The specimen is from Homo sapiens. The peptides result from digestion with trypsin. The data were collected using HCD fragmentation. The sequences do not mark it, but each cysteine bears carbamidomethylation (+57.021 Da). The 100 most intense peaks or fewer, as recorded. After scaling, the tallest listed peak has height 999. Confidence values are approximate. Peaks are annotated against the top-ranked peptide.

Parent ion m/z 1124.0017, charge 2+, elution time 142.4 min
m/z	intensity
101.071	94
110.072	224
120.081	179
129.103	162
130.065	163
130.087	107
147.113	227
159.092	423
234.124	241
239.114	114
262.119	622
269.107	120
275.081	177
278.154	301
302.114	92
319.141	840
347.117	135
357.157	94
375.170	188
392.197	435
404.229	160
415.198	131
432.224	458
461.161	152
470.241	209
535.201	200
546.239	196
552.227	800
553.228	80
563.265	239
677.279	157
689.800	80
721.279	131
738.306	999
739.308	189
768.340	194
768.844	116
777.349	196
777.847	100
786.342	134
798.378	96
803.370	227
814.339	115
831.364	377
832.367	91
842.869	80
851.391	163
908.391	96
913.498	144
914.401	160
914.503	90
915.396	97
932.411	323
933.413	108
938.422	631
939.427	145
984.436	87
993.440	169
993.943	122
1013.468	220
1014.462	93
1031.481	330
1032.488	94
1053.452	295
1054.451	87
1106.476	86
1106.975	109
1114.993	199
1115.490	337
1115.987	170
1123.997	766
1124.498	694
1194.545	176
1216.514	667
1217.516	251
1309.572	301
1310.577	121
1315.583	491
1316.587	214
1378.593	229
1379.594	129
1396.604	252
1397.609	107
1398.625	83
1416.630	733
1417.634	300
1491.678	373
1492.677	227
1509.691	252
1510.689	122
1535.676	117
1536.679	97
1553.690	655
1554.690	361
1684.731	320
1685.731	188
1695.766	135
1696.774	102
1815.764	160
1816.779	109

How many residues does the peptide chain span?
Residues: 18.

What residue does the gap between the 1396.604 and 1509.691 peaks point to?
The residue matching the gap of 113.087 is leucine or isoleucine (L/I), residue mass 113.084.

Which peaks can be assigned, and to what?
immonium H = 110.072, immonium F = 120.081, y1-H2O = 129.103, y1-NH3 = 130.087, y1 = 147.113, immonium W = 159.092, a2 = 234.124, int HT = 239.114, b2 = 262.119, int MH = 269.107, int CN = 275.081, y2 = 278.154, b3-NH3 = 302.114, b3 = 319.141, int WC = 347.117, y3-NH3 = 375.170, y3 = 392.197, a4 = 404.229, b4-NH3 = 415.198, b4 = 432.224, int WCN = 461.161, y4-NH3 = 535.201, b5-NH3 = 546.239, y4 = 552.227, y4 isotope = 553.228, b5 = 563.265, b6-NH3 = 677.279, b12-H2O++ = 689.800, y5-NH3 = 721.279, y5 = 738.306, y5 isotope = 739.308, y12-H2O++ = 768.340, y12-H2O++ isotope = 768.844, y12++ = 777.349, y12++ isotope = 777.847, a7 = 803.370, b7-NH3 = 814.339, b7 = 831.364, b7 isotope = 832.367, y13++ = 842.869, y6 = 851.391, y14++ = 908.391, b8-H2O = 914.401, b8 = 932.411, b8 isotope = 933.413, y7 = 938.422, y7 isotope = 939.427, y16-H2O++ = 984.436, y16++ = 993.440, y16++ isotope = 993.943, b9-H2O = 1013.468, b9 = 1031.481, b9 isotope = 1032.488, y8 = 1053.452, y8 isotope = 1054.451, precursor-H2O++ = 1114.993, precursor-NH3++ = 1115.490, precursor-NH3++ isotope = 1115.987, precursor++ = 1123.997, precursor++ isotope = 1124.498, b10 = 1194.545, y9 = 1216.514, y9 isotope = 1217.516, b11 = 1309.572, b11 isotope = 1310.577, y10 = 1315.583, y10 isotope = 1316.587, b12-H2O = 1378.593, b12-H2O isotope = 1379.594, b12 = 1396.604, b12 isotope = 1397.609, y11 = 1416.630, y11 isotope = 1417.634, b13-H2O = 1491.678, b13-H2O isotope = 1492.677, b13 = 1509.691, b13 isotope = 1510.689, y12-H2O = 1535.676, y12-H2O isotope = 1536.679, y12 = 1553.690, y12 isotope = 1554.690, y13 = 1684.731, y13 isotope = 1685.731, b14 = 1695.766, b14 isotope = 1696.774, y14 = 1815.764, y14 isotope = 1816.779

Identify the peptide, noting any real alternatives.
NFGLMMHTVYDSIWCNMK
Estimated probability: 99%
Close rivals: nothing close

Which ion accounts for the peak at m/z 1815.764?
m/z 1815.764 corresponds to y14, i.e. the last 14 residues (MMHTVYDSIWCNMK), charge 1+.

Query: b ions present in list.
b2, b3, b4, b5, b7, b8, b9, b10, b11, b12, b13 and b14.

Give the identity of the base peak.
m/z 738.306 is y5: the last 5 residues (WCNMK), charge 1+.

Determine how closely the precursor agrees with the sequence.
Calculated m/z 1123.9963 implies an error of +4.8 ppm.